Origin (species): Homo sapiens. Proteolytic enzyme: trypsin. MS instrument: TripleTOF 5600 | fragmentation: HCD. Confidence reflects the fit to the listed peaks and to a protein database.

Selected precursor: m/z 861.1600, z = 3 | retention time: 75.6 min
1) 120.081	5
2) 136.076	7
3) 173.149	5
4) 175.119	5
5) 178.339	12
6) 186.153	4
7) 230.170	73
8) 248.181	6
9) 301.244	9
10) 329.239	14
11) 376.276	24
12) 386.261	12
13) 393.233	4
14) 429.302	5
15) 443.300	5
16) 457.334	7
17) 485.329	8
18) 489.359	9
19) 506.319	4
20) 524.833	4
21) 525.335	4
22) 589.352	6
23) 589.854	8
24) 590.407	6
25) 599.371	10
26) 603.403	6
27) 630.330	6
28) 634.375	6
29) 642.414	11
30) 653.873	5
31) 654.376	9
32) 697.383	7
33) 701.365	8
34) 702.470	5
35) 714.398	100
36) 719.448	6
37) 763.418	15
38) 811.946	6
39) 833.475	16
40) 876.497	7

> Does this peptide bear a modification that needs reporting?
Yes (a TMT 6/10/11-plex tag on the N-terminus, a TMT 6/10/11-plex tag on K2 and a TMT 6/10/11-plex tag on K16).

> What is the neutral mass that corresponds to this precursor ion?
2580.458 Da; that is (m/z − 1.00728) times 3.

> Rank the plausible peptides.
- [TMT6plex]-IK[TMT6plex]NAYEESLDQLETLK[TMT6plex], probability 99%

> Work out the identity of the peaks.
| m/z | ion |
|---|---|
| 376.276 | y1+ |
| 489.359 | y2+ |
| 590.407 | y3+ |
| 719.448 | y4+ |
| 443.300 | b4++ |
| 524.833 | b5++ |
| 589.352 | b6++ |
| 653.873 | b7++ |
| 697.383 | b8++ |
| 136.076 | imm. Y |
| 230.170 | intact tag |
| 525.335 | b5++ 13C |
| 589.854 | b6++ 13C |

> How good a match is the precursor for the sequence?
That is an error of -1.5 ppm, since the calculated m/z is 861.1612.

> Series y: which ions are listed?
y1, y2, y3 and y4.

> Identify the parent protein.
Myosin-2 (MYH2, Q9UKX2), residues 1490 to 1505 (shared; other genes: 1).